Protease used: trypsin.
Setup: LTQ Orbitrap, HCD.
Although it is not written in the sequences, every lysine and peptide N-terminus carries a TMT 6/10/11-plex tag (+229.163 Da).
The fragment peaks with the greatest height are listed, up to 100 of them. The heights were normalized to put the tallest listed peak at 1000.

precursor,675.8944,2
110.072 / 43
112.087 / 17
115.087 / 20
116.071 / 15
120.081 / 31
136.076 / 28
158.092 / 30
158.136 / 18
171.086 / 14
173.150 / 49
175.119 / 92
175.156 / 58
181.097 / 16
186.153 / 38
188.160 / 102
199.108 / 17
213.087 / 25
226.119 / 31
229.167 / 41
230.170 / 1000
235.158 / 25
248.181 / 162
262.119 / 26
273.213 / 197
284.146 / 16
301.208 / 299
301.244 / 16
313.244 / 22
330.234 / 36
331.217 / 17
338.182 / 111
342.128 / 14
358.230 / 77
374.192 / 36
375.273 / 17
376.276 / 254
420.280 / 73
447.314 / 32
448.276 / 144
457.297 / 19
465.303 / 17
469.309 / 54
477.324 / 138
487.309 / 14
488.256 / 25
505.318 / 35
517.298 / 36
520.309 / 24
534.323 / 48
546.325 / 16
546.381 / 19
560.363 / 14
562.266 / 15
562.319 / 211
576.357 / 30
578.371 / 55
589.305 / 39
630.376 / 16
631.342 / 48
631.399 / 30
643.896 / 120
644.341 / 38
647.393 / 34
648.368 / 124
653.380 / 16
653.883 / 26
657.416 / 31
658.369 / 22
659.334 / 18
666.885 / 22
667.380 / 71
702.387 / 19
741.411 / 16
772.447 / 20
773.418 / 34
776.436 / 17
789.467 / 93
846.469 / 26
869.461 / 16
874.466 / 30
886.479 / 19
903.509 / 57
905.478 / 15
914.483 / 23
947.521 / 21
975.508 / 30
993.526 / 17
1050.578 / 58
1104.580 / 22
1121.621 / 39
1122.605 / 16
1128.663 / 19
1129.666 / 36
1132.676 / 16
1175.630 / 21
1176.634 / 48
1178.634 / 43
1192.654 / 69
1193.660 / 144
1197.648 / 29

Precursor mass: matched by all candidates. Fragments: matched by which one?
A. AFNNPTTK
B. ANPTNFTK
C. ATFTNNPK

Option A. Matched b and y fragment ions: 12 for A, 6 for B and 4 for C.

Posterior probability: 99%
Peaks accounted for: y1 = 376.276 | y2 = 477.324 | y3 = 578.371 | y5 = 789.467 | y6 = 903.509 | y7 = 1050.578 | b1 = 301.208 | b2 = 448.276 | b3 = 562.319 | b5 = 773.418 | b6 = 874.466 | b7 = 975.508 | y3-H2O = 560.363 | y4-H2O = 657.416 | y5-NH3 = 772.447 | y6-NH3 = 886.479 | b4-NH3 = 659.334 | a1 = 273.213 | a2 = 420.280 | a3 = 534.323 | a6 = 846.469 | a7 = 947.521 | parent-H2O^2 = 666.885 | parent-NH3^2 = 667.380 | immonium F = 120.081 | tag ion = 230.170